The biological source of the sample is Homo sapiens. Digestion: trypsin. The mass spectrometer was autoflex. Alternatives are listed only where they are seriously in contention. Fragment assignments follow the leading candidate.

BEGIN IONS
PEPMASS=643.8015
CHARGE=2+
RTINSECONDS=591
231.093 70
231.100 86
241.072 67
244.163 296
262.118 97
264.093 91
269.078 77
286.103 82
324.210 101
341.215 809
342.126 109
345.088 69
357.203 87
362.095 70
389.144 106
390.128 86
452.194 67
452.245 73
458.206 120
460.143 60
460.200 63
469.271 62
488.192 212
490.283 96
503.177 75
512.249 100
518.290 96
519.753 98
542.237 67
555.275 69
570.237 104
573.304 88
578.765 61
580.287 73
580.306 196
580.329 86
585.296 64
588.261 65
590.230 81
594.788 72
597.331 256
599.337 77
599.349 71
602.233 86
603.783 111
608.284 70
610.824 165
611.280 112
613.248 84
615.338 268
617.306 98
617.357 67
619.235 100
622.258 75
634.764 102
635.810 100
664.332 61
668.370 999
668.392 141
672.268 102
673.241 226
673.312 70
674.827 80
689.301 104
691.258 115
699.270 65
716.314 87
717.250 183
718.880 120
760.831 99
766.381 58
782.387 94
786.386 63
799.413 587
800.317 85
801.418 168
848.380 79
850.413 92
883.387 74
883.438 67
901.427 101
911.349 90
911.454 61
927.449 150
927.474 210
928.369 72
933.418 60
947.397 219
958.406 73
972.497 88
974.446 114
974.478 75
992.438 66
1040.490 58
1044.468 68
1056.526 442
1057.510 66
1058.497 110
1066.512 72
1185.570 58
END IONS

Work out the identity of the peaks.
231.10 [b2+] | 244.16 [y2+] | 341.22 [y3+] | 342.13 [b3-H2O+] | 389.14 [EQM internal] | 452.25 [y4-NH3+] | 460.20 [a4+] | 469.27 [y4+] | 488.19 [b4+] | 519.75 [y9-H2O++] | 580.31 [y5-NH3+] | 597.33 [y5+] | 619.24 [b5+] | 668.37 [y6+] | 672.27 [b6-H2O+] | 673.24 [b6-NH3+] | 782.39 [y7-NH3+] | 799.41 [y7+] | 800.32 [b7-H2O+] | 927.47 [y8+] | 928.37 [b8-H2O+] | 1056.53 [y9+] | 1185.57 [y10+]

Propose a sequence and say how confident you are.
1) TEEQMAQQPPK (99%)

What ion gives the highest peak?
The peak at m/z 668.370 is the ion y6+, which here means the last 6 residues (AQQPPK), charge 1+.

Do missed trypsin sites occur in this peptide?
None present.